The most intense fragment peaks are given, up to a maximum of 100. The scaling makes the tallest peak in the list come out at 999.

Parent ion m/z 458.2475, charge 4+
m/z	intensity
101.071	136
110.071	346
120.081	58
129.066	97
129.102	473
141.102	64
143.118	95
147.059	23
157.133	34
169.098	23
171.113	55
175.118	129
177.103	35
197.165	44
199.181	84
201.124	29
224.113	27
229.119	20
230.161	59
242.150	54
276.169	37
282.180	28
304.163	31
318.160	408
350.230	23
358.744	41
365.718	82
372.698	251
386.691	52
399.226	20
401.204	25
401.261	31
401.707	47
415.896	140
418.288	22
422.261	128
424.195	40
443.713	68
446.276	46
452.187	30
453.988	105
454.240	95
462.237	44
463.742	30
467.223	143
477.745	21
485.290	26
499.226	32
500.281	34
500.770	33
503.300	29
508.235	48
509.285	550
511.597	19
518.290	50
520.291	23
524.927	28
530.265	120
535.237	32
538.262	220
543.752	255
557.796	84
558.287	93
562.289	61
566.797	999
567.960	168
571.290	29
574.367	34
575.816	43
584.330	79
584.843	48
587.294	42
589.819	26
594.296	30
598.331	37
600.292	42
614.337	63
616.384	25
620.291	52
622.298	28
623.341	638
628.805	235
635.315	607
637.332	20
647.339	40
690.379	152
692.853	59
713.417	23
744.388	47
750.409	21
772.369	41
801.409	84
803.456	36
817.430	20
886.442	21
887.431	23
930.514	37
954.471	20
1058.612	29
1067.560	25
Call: KLGFKGLAENHPAYER
Conf.: very strong, 99%
Modifications: none
Cleavages seen: 14 of 15
Protein: Transcriptional regulator, MarR family with acetyltransferase activity (Amuc_0834, B2UQD2)
Residues: 292-307
Protein's organism: Akkermansia muciniphila
Stretches of unproven order: G3-F4
Matched peaks:
635.315,y_5
318.160,y_5 2+
110.071,H immonium
543.752,y_9 2+
628.805,y_11 2+
538.262,y_4
567.960,y_15 3+
467.223,y_3
175.118,y_1
530.265,y_14 3+
453.988,parent-NH3 4+
454.240,parent-NH3 4+ isotope
443.713,y_7 2+
141.102,b_3-H2O 2+
692.853,y_12 2+
120.081,F immonium
242.150,int(GLA)
386.691,y_6 2+
620.291,y_11-NH3 2+
508.235,y_8 2+
446.276,b_4
462.237,y_12 3+
600.292,y_10 2+
772.369,y_6
598.331,b_11 2+
574.367,b_5
535.237,y_9-NH3 2+
499.226,y_8-H2O 2+
304.163,y_2
452.187,int(AENH)
1058.612,b_10
282.180,b_3-NH3
589.819,b_11-NH3 2+
399.226,b_11 3+
Probable co-eluting peptide: LGPEEITR [z=2] - b_2 171.113, y_2 276.169, y_4 518.290, y_5 647.339, y_6 744.388, y_7 801.409

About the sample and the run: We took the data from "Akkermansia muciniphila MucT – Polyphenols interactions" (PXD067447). Source species: Akkermansia muciniphila ATCC BAA-835. Recorded for this sample: strain: MucT (ATCC BAA-835); material: cells; medium: basal medium; treatment: vehicle control; time: 21 h. Peptides were generated by digestion with trypsin. MS instrument: Orbitrap Exploris 480 | fragmentation: HCD.